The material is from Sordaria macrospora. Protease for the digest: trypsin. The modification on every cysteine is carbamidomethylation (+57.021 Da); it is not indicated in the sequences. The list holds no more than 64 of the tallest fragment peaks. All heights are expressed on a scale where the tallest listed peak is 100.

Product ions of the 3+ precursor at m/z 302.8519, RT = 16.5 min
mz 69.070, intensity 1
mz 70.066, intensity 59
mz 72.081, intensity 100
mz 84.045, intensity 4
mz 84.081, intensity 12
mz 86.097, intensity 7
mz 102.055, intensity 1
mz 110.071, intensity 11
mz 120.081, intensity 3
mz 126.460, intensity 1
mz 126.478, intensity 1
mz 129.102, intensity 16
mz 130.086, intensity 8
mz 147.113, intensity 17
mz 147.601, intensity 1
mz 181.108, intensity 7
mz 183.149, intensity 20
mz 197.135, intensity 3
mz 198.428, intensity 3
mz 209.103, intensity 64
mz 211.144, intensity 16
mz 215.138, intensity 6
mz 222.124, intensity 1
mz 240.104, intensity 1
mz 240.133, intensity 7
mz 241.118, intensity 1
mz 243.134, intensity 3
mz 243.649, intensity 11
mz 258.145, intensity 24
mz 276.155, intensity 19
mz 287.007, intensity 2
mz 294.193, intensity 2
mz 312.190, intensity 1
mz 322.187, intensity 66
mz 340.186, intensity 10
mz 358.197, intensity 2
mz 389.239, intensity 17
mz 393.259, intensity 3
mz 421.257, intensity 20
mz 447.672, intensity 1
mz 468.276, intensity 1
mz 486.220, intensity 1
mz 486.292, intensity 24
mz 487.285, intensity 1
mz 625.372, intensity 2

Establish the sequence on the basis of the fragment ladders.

Precursor neutral mass is 905.534 Da (m/z 302.8519, charge state 3+).

Start at 19.018 (water plus a proton) and follow the y series from the C-terminus:
y1 147.113: +128.095 = K
y2 276.155: +129.042 = E
y3 389.239: +113.084 = L/I
y4 486.292: +97.053 = P
From the last y ion to the whole peptide (MH+): 420.25 = a gap that this step does not resolve

b-ion ladder, read starting at the N-terminus, from a single proton (1.007):
b2 209.103: +208.096 = a gap that may be A + H (this step gives no order)
b3 322.187: +113.084 = L/I
b4 421.257: +99.070 = V

Putting the steps together: (208.096 Da)LVPLEK. This is not a full sequence. L = Leu or Ile.

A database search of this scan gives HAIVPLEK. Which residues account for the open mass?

- HA: calculated 208.096, observed 208.096
Total: 905.533 Da calculated, 905.534 Da from the precursor.

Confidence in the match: 0.99
Ion assignments: 72.081 [imm(V)]; 322.187 [b3]; 209.103 [b2]; 70.066 [imm(P)]; 258.145 [y2-H2O]; 486.292 [y4]; 421.257 [b4]; 183.149 [internal PL-CO]; 276.155 [y2]; 147.113 [y1]; 389.239 [y3]; 211.144 [internal PL]; 129.102 [y1-H2O]; 84.081 [imm(K-NH3)]; 110.071 [imm(H)]; 243.649 [y4^2]; 340.186 [internal PLE]; 130.086 [y1-NH3]; 181.108 [a2]; 86.097 [imm(L/I)]; 215.138 [internal LE-CO]; 84.045 [imm(E-H2O)]; 393.259 [a4]; 243.134 [internal LE]; 294.193 [a3]; 468.276 [y4-H2O]; 102.055 [imm(E)]